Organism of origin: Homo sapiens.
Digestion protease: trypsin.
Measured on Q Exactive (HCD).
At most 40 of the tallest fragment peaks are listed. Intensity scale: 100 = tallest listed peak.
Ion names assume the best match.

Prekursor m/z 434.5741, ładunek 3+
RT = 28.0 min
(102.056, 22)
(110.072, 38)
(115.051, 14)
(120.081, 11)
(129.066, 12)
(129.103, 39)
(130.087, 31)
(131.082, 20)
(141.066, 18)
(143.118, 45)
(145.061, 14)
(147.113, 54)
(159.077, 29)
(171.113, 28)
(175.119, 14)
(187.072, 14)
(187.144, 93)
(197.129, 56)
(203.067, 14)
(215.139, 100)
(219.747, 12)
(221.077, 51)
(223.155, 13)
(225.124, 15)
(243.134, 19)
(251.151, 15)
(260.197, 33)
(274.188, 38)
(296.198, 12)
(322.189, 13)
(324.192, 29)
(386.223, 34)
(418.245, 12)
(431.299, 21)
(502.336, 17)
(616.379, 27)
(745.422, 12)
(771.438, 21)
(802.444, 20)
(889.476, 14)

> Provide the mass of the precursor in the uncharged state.
The neutral mass is 1300.700 Da, from (m/z − 1.00728) × 3.

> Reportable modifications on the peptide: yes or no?
Yes, as follows: a diglycine remnant of ubiquitin on K9.

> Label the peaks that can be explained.
y1 at 147.113, y2 at 260.197, y3 at 502.336, y4 at 616.379, y5 at 745.422, y6 at 802.444, y7 at 889.476, b2 at 243.134, y1-H2O at 129.103, y1-NH3 at 130.087, b2-H2O at 225.124, b3-H2O at 324.192, a1 at 102.056, a2 at 215.139

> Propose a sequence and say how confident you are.
ELVASGENK(gg)IK, 0.99

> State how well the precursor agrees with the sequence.
+1.4 ppm, based on a calculated m/z of 434.5735.

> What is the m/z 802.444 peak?
The m/z 802.444 peak is y6, meaning the last 6 residues (GENKIK), charge 1+.